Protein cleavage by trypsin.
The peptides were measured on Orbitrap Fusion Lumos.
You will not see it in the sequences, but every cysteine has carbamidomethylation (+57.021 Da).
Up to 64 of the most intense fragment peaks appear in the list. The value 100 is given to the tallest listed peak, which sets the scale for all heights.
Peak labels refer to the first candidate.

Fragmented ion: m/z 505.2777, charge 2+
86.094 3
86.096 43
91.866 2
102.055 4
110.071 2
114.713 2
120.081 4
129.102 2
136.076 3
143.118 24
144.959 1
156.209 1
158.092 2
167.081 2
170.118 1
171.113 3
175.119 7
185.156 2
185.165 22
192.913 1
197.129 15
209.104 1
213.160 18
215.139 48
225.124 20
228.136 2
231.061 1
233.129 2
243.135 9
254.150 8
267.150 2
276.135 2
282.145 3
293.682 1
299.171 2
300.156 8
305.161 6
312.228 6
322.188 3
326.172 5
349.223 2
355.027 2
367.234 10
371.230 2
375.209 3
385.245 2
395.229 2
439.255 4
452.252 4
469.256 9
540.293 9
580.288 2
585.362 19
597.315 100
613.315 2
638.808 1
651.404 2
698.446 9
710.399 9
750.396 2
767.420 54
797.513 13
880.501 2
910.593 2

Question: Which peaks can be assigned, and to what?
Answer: y1 = 175.119; y2 = 322.188; y3 = 469.256; y4 = 540.293; y5 = 597.315; y6 = 710.399; y7 = 767.420; y8 = 880.501; b2 = 243.135; b3 = 300.156; y1-NH3 = 158.092; y2-NH3 = 305.161; y5-NH3 = 580.288; y7-NH3 = 750.396; b2-H2O = 225.124; b3-H2O = 282.145; b4-H2O = 395.229; b5-H2O = 452.252; a1 = 102.055; a2 = 215.139; int. LG-CO = 143.118; int. LG = 171.113; int. GIG = 228.136; int. GAF = 276.135; int. GIGA = 299.171; L/I immonium = 86.096; F immonium = 120.081

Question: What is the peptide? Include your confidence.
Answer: {"ELGIGAFFR": "near certain, 99%"}

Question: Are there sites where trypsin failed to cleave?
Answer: None present.

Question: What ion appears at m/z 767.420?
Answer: m/z 767.420 is y7: the last 7 residues (GIGAFFR), charge 1+.

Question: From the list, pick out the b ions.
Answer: b2 and b3.

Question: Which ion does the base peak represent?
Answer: The signal at m/z 597.315 is annotated y5: the last 5 residues (GAFFR), charge 1+.